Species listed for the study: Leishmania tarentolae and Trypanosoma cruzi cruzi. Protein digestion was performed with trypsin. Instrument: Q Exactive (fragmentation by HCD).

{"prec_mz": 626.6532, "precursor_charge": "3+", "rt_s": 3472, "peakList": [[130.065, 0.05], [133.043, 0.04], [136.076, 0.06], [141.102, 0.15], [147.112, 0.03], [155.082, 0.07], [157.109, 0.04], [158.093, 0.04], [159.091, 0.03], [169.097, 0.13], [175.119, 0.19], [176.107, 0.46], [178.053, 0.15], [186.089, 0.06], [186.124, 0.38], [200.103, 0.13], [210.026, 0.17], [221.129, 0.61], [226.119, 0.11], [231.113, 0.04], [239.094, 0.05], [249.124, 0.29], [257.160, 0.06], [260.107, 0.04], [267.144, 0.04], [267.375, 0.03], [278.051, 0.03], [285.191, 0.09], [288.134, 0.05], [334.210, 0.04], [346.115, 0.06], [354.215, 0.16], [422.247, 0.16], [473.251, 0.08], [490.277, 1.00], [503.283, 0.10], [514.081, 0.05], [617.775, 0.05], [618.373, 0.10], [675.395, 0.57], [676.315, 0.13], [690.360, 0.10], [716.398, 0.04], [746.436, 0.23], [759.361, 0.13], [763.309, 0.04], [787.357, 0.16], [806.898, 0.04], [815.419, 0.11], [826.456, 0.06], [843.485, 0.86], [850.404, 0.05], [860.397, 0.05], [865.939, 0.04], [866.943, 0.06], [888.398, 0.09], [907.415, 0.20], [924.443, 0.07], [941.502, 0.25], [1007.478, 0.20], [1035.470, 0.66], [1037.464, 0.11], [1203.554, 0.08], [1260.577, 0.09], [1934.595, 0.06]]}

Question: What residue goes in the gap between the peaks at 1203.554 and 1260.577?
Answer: Observed difference: 57.023. Matching residue: glycine (G). Residue mass: 57.021.

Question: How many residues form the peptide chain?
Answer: 17 residues in total.

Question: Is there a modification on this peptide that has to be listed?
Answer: Yes, this peptide has carbamidomethylation on C7.

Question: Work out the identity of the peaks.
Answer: 175.119 y1 +R, 490.277 y4 +PFA, 618.373 y5 +K, 675.395 y6 +G, 746.436 y7 +A, 843.485 y8 +P, 422.247 y8(2+), 815.419 y15(2+), 865.939 y16(2+) +T, 249.124 b2 +FT, 690.360 b6, 907.415 b8 +C[+57.0215]G, 1035.470 b9 +Q, 1203.554 b11 +PA, 1260.577 b12 +G, 157.109 y1-H2O, 158.093 y1-NH3, 473.251 y4-NH3, 826.456 y8-NH3, 806.898 y15-NH3(2+), 231.113 b2-H2O, 288.134 b3-H2O, 221.129 a2, 1007.478 a9, 141.102 internal-PA-CO, 169.097 internal-PA, 186.089 internal-GQ, 186.124 internal-GK, 226.119 internal-QP, 257.160 internal-AGK, 260.107 internal-VC[+57.0215], 354.215 internal-PAGK, 133.043 Imm-C(cam)

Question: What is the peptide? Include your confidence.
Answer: FTGERVC[+57.0215]GQPAGKPFAR (confident)

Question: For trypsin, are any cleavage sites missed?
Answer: 1 in total, after R5.

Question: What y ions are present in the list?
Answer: y1, y4, y5, y6, y7, y8, y15 and y16.